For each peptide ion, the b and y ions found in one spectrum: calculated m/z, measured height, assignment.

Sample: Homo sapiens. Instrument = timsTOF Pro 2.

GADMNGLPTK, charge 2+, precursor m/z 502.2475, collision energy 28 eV
```
244.093 → 49 "b3"
345.213 → 60 "y3"
515.319 → 100 "y5"
629.362 → 64 "y6"
659.282 → 49 "b7"
760.402 → 99 "y7"
857.382 → 69 "b9"
875.429 → 86 "y8"
```

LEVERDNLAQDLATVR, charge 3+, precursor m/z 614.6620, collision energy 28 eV
```
223.640 → 2 "y4²⁺"
243.134 → 15 "b2"
274.187 → 7 "y2"
280.182 → 4 "y5²⁺"
314.177 → 1 "b5²⁺"
337.695 → 3 "y6²⁺"
342.202 → 6 "b3"
371.690 → 3 "b6²⁺"
375.235 → 18 "y3"
401.725 → 15 "y7²⁺"
428.712 → 19 "b7²⁺"
437.243 → 5 "y8²⁺"
446.272 → 66 "y4"
471.245 → 2 "b4"
485.254 → 29 "b8²⁺"
493.785 → 3 "y9²⁺"
520.772 → 22 "b9²⁺"
559.356 → 44 "y5"
584.801 → 15 "b10²⁺"
608.320 → 1 "y11²⁺"
627.346 → 4 "b5"
642.315 → 28 "b11²⁺"
674.383 → 85 "y6"
686.371 → 6 "y12²⁺"
698.857 → 10 "b12²⁺"
734.376 → 5 "b13²⁺"
742.373 → 10 "b6"
750.892 → 18 "y13²⁺"
784.899 → 1 "b14²⁺"
800.426 → 90 "y14²⁺"
802.442 → 100 "y7"
834.434 → 1 "b15²⁺"
856.416 → 44 "b7"
864.947 → 39 "y15²⁺"
873.479 → 41 "y8"
969.500 → 35 "b8"
986.563 → 3 "y9"
1040.537 → 29 "b9"
1100.606 → 2 "y10"
1168.596 → 3 "b10"
1215.633 → 1 "y11"
1283.623 → 4 "b11"
1396.707 → 1 "b12"
```

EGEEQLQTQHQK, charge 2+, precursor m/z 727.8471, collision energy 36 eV
```
412.230 → 72 "y3"
445.157 → 46 "b4"
573.215 → 60 "b5"
641.337 → 100 "y5"
686.299 → 90 "b6"
769.395 → 61 "y6"
814.358 → 47 "b7"
882.479 → 33 "y7"
1010.538 → 12 "y8"
1043.464 → 64 "b9"
1139.580 → 36 "y9"
1180.523 → 22 "b10"
1268.623 → 66 "y10"
```

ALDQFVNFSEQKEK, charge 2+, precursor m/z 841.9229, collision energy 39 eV
```
276.155 → 36 "y2"
404.250 → 24 "y3"
428.214 → 37 "b4"
532.309 → 29 "y4"
575.282 → 100 "b5"
661.352 → 29 "y5"
674.351 → 25 "b6"
748.384 → 28 "y6"
895.452 → 36 "y7"
935.462 → 26 "b8"
1009.495 → 47 "y8"
1108.563 → 15 "y9"
1151.537 → 21 "b10"
1255.632 → 26 "y10"
1383.690 → 19 "y11"
```

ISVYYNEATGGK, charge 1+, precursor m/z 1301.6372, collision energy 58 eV
```
204.134 → 48 "y2"
362.203 → 56 "y4"
433.241 → 74 "y5"
463.255 → 32 "b4"
562.283 → 61 "y6"
676.326 → 63 "y7"
740.361 → 23 "b6"
839.389 → 60 "y8"
869.404 → 6 "b7"
940.441 → 100 "b8"
1002.453 → 44 "y9"
1041.489 → 21 "b9"
1098.510 → 7 "b10"
1101.521 → 8 "y10"
1155.532 → 7 "b11"
1188.553 → 19 "y11"
```